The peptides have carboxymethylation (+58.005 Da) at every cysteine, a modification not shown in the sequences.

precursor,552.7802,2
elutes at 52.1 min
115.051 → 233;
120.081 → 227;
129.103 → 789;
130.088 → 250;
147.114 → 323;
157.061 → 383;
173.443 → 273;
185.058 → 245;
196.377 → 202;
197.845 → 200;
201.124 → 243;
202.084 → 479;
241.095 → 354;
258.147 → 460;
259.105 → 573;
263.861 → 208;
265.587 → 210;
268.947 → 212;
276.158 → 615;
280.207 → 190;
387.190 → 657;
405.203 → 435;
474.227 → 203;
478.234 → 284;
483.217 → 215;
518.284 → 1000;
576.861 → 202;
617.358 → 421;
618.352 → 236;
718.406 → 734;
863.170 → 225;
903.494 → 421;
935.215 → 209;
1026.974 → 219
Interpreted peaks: 129.103 (y1-H2O) | 130.088 (y1-NH3) | 147.114 (y1) | 185.058 (b2-NH3) | 201.124 (int(TV)) | 202.084 (b2) | 241.095 (b3-H2O) | 258.147 (y2-H2O) | 259.105 (b3) | 276.158 (y2) | 387.190 (y3-H2O) | 405.203 (y3) | 518.284 (y4) | 617.358 (y5) | 718.406 (y6) | 903.494 (y8)
Shortlist:
1. SNGQTVIEEK: 99%
Calculated monoisotopic mass: 1103.5459 Da
Share of listed intensity explained: 66%
Backbone bonds with an ion: 8 of 9
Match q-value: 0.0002
Residues whose order the peaks leave open: S1-N2

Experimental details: The sample analysed here came from Homo sapiens. Sample conditions: material: immortalized podocytes, streptavidin pulldown; treatment: BioID bait Cdc42; genotype: nucleotide-free mutant. Proteins were subjected to digestion with trypsin. Acquisition was done on Orbitrap Fusion.